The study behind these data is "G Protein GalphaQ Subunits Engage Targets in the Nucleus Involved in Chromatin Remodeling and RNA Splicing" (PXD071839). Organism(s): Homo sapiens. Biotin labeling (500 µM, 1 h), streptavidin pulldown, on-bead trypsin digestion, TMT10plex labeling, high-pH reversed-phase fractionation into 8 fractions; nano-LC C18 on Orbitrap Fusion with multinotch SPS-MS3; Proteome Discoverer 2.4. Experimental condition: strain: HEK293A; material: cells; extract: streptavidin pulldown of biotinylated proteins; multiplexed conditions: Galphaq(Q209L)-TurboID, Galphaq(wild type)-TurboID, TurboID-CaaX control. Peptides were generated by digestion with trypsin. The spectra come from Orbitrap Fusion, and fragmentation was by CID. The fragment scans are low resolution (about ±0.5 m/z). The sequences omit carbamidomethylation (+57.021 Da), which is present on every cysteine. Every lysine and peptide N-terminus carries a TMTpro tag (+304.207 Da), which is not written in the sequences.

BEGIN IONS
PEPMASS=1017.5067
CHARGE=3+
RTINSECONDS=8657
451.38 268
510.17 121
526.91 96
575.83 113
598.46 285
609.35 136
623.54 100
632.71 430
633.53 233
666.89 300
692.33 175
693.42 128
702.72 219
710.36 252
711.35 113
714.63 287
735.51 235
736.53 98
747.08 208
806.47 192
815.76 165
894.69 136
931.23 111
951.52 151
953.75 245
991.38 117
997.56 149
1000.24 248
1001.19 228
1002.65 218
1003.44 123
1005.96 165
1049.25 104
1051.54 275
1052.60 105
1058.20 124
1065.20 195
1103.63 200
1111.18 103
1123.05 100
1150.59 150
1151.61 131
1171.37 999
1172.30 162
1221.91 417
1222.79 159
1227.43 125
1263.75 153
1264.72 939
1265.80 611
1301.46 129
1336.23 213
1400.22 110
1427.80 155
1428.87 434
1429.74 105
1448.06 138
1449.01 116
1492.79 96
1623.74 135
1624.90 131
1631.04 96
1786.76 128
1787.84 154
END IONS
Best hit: MAVETLSP[Oxidation]DWEFDR[Deamidated]VDDGSQK (15%) or M[Oxidation]AVETLSPDWEFDR[Deamidated]VDDGSQK (15%) or another sequence or form (70%)
Positional isomers that this scan does not fully resolve.
Fragment annotation for the first candidate:
- 451.38: y1
- 526.91: y7++
- 735.51: b4
- 951.52: y13++
- 1000.24: b14++
- 1051.54: y15++
- 1052.60: y7
- 1263.75: y19-H2O++
- 1264.72: b9
- 1265.80: b9 M+1